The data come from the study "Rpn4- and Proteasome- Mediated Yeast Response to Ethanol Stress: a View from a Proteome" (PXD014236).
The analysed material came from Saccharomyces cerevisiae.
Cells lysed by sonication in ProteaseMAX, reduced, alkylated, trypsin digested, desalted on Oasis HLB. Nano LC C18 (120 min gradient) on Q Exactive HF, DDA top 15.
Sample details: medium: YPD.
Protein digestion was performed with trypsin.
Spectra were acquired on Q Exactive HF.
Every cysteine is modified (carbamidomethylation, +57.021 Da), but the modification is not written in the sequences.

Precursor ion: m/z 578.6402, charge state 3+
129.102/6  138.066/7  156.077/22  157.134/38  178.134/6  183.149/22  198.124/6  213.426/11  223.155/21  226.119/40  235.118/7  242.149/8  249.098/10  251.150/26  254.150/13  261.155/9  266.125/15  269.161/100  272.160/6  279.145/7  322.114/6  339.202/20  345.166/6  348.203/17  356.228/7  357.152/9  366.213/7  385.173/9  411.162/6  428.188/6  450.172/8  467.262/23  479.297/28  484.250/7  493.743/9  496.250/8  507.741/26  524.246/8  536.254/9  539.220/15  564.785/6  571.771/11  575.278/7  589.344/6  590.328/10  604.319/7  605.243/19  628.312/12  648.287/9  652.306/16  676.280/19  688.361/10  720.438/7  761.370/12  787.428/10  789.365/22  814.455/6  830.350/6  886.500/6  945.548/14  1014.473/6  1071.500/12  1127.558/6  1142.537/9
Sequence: LASDHQHPQLQPIHI, 0.99
Chemical formula: C77H120N24O22
Monoisotopic mass: 1732.9009 Da
Mass error: -1.2 ppm
Protein match: Heat shock protein 104 (HSP104, P31539)
Protein positions: 21-35
Peptide ends: one end was not made by the enzyme
Stretches of unproven order: L1-S3, D4-H5, P8-Q9, P12-I13, H14-I15
Annotation:
129.102/6[?]  138.066/7[?]  156.077/22[?]  157.134/38[a2]  178.134/6[?]  183.149/22[?]  198.124/6[?]  213.426/11[?]  223.155/21[?]  226.119/40[?]  235.118/7[?]  242.149/8[?]  249.098/10[?]  251.150/26[y2-H2O]  254.150/13[b3-H2O]  261.155/9[?]  266.125/15[?]  269.161/100[y2]  272.160/6[b3]  279.145/7[?]  322.114/6[?]  339.202/20[internal PQL]  345.166/6[?]  348.203/17[internal PIH]  356.228/7[?]  357.152/9[?]  366.213/7[?]  385.173/9[?]  411.162/6[internal ASDH]  428.188/6[?]  450.172/8[?]  467.262/23[internal PQLQ]  479.297/28[y4]  484.250/7[?]  493.743/9[?]  496.250/8[a5]  507.741/26[b9^2]  524.246/8[b5]  536.254/9[?]  539.220/15[?]  564.785/6[?]  571.771/11[?]  575.278/7[?]  589.344/6[?]  590.328/10[y5-NH3]  604.319/7[?]  605.243/19[?]  628.312/12[b11^2]  648.287/9[?]  652.306/16[b6]  676.280/19[?]  688.361/10[?]  720.438/7[y6]  761.370/12[a7]  787.428/10[?]  789.365/22[b7]  814.455/6[?]  830.350/6[?]  886.500/6[?]  945.548/14[y8]  1014.473/6[b9]  1071.500/12[?]  1127.558/6[b10]  1142.537/9[?]